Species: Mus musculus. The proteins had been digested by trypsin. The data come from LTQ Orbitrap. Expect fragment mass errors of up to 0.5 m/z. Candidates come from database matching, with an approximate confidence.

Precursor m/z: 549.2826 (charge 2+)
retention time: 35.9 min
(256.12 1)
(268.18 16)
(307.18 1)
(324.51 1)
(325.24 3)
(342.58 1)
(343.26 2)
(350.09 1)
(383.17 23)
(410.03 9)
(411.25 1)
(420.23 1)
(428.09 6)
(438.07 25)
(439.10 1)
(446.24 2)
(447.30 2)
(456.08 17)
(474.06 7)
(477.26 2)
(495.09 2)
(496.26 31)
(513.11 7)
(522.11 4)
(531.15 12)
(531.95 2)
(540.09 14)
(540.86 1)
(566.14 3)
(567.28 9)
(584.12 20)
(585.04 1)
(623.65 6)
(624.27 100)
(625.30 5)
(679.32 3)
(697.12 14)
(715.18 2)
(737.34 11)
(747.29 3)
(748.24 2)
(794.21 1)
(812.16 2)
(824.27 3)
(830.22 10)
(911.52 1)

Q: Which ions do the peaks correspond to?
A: 268.18 y_2 +SR[+6.0201] | 383.17 y_3 +D | 496.26 y_4 +I | 567.28 y_5 +A | 624.27 y_6 +G | 737.34 y_7 +I | 824.27 y_8 +S | 474.06 b_5 | 531.15 b_6 +G | 830.22 b_9 +AID | 513.11 b_6-H2O | 584.12 b_7-H2O | 456.08 b_5-H2O or y_9++ | 540.09 precursor-H2O++ | 585.04 b_7-H2O M+1 | 625.30 y_6 M+1

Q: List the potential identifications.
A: EGSSIGAIDSR[+6.0201]
Est. probability: 99%

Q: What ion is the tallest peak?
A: mz=624.27; ion=y_6; description=the last 6 residues (GAIDSR), charge 1+

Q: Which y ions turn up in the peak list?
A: y2, y3, y4, y5, y6, y7 and y8.